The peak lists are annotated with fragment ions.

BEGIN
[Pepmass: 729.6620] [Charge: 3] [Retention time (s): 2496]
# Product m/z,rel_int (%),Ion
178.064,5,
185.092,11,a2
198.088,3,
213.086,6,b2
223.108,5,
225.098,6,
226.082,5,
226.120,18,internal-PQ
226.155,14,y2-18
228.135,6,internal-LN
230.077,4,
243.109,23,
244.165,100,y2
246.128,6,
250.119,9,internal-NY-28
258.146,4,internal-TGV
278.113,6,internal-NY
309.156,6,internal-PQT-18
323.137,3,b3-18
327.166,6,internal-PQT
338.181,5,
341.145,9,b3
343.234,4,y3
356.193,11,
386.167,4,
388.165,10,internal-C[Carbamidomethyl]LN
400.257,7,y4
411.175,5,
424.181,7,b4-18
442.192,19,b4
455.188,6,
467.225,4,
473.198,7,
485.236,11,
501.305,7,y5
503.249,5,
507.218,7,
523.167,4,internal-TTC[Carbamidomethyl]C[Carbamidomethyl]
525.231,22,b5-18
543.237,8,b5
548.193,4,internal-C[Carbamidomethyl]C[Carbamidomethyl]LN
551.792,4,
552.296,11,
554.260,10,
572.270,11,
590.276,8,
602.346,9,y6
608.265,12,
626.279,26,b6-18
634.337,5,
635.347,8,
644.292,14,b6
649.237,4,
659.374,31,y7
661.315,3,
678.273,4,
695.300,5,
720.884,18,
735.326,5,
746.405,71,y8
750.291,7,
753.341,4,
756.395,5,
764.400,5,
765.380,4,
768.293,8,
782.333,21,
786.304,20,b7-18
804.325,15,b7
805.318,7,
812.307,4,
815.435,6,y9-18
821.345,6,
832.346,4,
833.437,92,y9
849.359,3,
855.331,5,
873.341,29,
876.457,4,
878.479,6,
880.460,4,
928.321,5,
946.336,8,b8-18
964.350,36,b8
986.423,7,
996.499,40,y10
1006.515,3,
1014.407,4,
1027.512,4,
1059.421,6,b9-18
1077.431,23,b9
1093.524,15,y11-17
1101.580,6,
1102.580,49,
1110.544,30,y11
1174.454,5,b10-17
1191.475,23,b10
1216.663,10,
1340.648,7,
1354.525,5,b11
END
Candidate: DPQTTTC[Carbamidomethyl]C[Carbamidomethyl]LNYSSGTTGVPK, 98%
Formula: C89H143N25O35S2
Theoretical neutral mass: 2185.9620 Da
Precursor mass error: +1.0 ppm
Order not shown by the fragments: D1-P2, P19-K20

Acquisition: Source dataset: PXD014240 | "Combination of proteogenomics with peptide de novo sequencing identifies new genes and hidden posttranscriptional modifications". organism=Sordaria macrospora. Sample details: strain: R19027 (wild type); genotype: wild type; genome: PRJNA391581; material: mycelium; time: 7 days; medium: BMM liquid medium; method: trypsin digestion, pH 8. Protease for the digest: trypsin.